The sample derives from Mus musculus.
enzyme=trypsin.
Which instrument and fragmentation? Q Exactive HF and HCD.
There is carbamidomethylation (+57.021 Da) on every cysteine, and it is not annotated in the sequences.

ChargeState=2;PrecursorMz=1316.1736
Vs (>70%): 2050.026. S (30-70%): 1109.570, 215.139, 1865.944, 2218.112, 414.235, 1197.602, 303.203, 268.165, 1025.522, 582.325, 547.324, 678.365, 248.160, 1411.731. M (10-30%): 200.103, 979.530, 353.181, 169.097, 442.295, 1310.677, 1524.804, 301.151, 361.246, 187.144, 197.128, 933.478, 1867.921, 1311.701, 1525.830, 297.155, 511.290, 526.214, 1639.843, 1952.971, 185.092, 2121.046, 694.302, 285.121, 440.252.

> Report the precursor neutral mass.
Mass (neutral) 2630.333 Da, computed as (m/z − 1.00728) × 2.

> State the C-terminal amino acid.
Residue: lysine (K).

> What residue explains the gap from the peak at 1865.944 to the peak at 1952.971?
The spacing of 87.027 matches serine (S), whose residue mass is 87.032.

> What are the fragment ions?
* 2050.026 = y18
* 1109.570 = y20^2
* 215.139 = b2
* 1865.944 = y16
* 2218.112 = y20
* 414.235 = b4
* 1197.602 = y10
* 268.165 = b3-H2O
* 1025.522 = y18^2
* 582.325 = b6
* 547.324 = y4
* 678.365 = y5
* 248.160 = y2
* 1411.731 = y12
* 200.103 = int AQ
* 979.530 = y8
* 353.181 = int PAPS
* 169.097 = int PA
* 1310.677 = y11
* 1524.804 = y13
* 301.151 = int TAQ
* 361.246 = y3
* 187.144 = a2
* 197.128 = b2-H2O
* 933.478 = y16^2
* 297.155 = int AQP
* 511.290 = b5
* 526.214 = int PSPED
* 1639.843 = y14
* 1952.971 = y17
* 185.092 = int PS
* 2121.046 = y19

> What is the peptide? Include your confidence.
1. LTAQPAPSPEDLTLSMSTIMWLTK (0.99)

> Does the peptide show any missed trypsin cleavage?
No missed sites.